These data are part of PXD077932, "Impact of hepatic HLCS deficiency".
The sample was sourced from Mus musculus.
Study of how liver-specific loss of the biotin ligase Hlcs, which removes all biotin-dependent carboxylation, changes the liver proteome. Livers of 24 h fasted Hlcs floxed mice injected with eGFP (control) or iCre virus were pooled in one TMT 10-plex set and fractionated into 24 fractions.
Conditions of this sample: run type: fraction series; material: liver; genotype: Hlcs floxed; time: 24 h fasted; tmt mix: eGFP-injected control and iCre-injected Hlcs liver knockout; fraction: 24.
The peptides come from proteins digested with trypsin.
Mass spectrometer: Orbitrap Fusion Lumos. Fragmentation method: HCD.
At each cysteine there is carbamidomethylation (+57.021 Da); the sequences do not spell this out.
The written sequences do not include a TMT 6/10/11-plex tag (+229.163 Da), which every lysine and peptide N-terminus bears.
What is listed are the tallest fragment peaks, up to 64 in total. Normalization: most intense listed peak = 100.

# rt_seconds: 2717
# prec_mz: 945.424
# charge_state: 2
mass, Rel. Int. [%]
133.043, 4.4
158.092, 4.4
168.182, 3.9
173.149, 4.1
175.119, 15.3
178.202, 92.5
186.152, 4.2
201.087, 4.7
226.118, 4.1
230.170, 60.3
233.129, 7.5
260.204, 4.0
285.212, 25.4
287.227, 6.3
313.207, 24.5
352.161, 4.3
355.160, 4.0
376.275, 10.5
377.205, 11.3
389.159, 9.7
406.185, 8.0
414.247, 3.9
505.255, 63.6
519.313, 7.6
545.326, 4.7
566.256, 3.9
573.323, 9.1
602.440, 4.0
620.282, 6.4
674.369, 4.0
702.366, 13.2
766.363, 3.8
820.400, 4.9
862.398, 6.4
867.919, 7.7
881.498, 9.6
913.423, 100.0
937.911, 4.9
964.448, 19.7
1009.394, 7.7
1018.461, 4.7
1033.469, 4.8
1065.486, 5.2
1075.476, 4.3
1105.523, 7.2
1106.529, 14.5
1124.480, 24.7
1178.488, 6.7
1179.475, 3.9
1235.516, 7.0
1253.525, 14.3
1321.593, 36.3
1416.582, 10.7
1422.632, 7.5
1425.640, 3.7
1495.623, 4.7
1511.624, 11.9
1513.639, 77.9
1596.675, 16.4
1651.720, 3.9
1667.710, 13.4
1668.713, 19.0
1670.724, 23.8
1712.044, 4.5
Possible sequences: {"M[Oxidation]PYECGSSLDVCAR": 0.99}
Molecular formula: C74[13C]4H125N20[15N]O27S3
Backbone bonds with an ion: 10 of 13
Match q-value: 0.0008
Protein match: Complement component C7 (C7, D3YXF5)
Protein positions: 718-731
Organism: Mus musculus
Order not fixed by the main ion series: G6-S7, S8-L9, C12-A13
Peak annotations: 133.043 immonium C(cam), 158.092 y(1)-NH3, 175.119 y(1), 230.170 tag ion, 377.205 b(1), 389.159 y(3)-NH3, 406.185 y(3), 505.255 y(4), 573.323 b(3)-CH4SO, 620.282 y(5), 702.366 b(4)-CH4SO, 766.363 b(4), 820.400 y(7), 862.398 b(5)-CH4SO, 913.423 prec-CH4SO 2+, 964.448 y(9), 1124.480 y(10), 1235.516 y(11)-H2O, 1253.525 y(11), 1321.593 b(10)-CH4SO, 1416.582 y(12), 1495.623 y(13)-H2O, 1513.639 y(13), 1651.720 b(13)-CH4SO